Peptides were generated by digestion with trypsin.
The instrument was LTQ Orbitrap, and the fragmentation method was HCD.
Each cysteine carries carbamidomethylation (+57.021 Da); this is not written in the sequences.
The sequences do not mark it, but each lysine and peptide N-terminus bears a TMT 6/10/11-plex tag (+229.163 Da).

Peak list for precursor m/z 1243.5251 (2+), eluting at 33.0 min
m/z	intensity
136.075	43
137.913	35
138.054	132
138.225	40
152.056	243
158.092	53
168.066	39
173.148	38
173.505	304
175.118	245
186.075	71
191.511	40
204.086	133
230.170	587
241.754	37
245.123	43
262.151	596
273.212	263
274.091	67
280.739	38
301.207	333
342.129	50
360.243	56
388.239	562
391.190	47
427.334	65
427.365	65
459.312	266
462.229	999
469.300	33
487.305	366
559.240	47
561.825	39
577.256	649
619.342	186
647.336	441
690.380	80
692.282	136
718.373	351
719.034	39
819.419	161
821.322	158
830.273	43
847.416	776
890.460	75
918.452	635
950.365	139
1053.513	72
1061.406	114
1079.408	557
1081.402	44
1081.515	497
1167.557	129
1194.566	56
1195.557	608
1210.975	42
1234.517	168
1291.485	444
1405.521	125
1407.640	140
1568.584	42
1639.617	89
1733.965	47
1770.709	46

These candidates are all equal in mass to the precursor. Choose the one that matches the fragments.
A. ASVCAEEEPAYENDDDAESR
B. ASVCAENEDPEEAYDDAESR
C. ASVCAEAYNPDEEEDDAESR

C = ASVCAEAYNPDEEEDDAESR. Compare the matched b and y ions: 13 for A, 13 for B and 23 for C.

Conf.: 99%
Peak identities:
136.075	imm(Y)
158.092	y1-NH3
175.118	y1
230.170	intact tag
245.123	y2-NH3
262.151	y2
273.212	a1
301.207	b1
342.129	internal PDE
360.243	a2
388.239	b2
391.190	y3
459.312	a3
462.229	y4
469.300	b3-H2O
487.305	b3
559.240	y5-H2O
577.256	y5
619.342	a4
647.336	b4
690.380	a5
692.282	y6
718.373	b5
819.419	a6
821.322	y7
847.416	b6
890.460	a7
918.452	b7
950.365	y8
1053.513	a8
1061.406	y9-H2O
1079.408	y9
1081.515	b8
1167.557	a9
1195.557	b9
1234.517	precursor-H2O^2
1291.485	y11
1405.521	y12
1407.640	b11
1568.584	y13
1639.617	y14